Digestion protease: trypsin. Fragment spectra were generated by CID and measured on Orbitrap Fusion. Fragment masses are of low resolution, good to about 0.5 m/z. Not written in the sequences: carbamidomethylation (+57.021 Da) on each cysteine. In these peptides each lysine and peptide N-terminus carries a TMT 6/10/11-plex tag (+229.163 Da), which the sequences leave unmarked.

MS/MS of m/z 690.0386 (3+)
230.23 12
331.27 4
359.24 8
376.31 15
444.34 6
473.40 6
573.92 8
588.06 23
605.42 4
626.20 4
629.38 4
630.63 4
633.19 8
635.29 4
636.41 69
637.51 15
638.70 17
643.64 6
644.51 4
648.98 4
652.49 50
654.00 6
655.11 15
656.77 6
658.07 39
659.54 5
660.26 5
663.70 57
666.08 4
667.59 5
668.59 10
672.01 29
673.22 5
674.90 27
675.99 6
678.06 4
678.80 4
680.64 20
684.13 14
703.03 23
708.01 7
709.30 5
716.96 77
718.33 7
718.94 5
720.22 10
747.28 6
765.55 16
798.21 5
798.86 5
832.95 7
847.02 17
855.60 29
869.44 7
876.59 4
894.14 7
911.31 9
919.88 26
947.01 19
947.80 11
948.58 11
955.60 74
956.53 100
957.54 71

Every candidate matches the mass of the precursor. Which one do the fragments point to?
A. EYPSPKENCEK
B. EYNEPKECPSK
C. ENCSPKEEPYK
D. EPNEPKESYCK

C, namely ENCSPKEEPYK.

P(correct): 99%
Annotation: [(331.27, "a1"), (359.24, "b1"), (376.31, "y1"), (473.40, "b2"), (588.06, "b6 2+"), (633.19, "b3"), (636.41, "y3"), (637.51, "y3 isotope"), (652.49, "b7 2+"), (674.90, "y7 2+"), (684.13, "prec-H2O 3+"), (716.96, "b8 2+"), (720.22, "b4"), (765.55, "y4 or b9 2+"), (855.60, "y10 2+")]